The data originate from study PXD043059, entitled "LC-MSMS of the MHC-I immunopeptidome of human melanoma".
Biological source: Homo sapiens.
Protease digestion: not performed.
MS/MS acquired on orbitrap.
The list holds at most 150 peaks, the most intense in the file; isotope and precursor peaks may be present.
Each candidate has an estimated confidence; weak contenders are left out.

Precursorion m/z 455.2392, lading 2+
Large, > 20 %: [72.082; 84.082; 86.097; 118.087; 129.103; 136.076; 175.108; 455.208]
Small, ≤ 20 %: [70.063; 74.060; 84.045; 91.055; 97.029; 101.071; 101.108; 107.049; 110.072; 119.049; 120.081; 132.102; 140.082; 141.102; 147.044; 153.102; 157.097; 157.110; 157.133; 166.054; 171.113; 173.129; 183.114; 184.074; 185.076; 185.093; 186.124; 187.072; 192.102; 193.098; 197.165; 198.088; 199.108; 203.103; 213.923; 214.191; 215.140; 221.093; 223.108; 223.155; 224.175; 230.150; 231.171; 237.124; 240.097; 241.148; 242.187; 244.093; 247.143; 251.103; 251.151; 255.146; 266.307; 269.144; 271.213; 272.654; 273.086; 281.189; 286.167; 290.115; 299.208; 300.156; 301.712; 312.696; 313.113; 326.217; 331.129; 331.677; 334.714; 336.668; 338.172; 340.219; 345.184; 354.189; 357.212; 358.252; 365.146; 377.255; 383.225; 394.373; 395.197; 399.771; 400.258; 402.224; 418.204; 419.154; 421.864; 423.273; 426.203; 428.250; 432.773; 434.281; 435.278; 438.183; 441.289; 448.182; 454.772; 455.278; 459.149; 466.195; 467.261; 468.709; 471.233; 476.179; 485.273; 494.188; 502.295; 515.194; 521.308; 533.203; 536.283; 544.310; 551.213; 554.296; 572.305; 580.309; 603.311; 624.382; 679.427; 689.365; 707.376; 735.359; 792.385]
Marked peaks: 72.08 = immonium V, 84.05 = immonium E-H2O, 84.08 = immonium K-NH3, 86.10 = immonium L/I, 101.11 = a1, 118.09 = y1, 136.08 = immonium Y, 157.10 = y2-H2O, 171.11 = internal IG, 175.11 = y2, 187.07 = internal GE, 193.10 = internal YG-CO, 214.19 = a2, 221.09 = internal YG, 223.11 = internal SY-CO, 224.18 = b2-H2O, 242.19 = b2, 244.09 = internal GEG, 251.10 = internal SY, 271.21 = a3, 299.21 = b3, 300.16 = internal IGE, 338.17 = y3, 365.15 = internal GSYG, 400.26 = a4, 428.25 = b4, 467.26 = b5-H2O, 485.27 = b5, 544.31 = a6, 554.30 = b6-H2O, 572.31 = b6, 792.39 = b8
ID: KIGEGSYGV (firm, 99%)
PTMs: none
Molecular formula: C40H64N10O14
Monoisotopic mass: 908.4603 Da
Error: +3.8 ppm
Share of listed intensity explained: 48%
Bond coverage: 7 of 8
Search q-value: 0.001
Organism: Homo sapiens
Residues the ladder does not order: K1-I2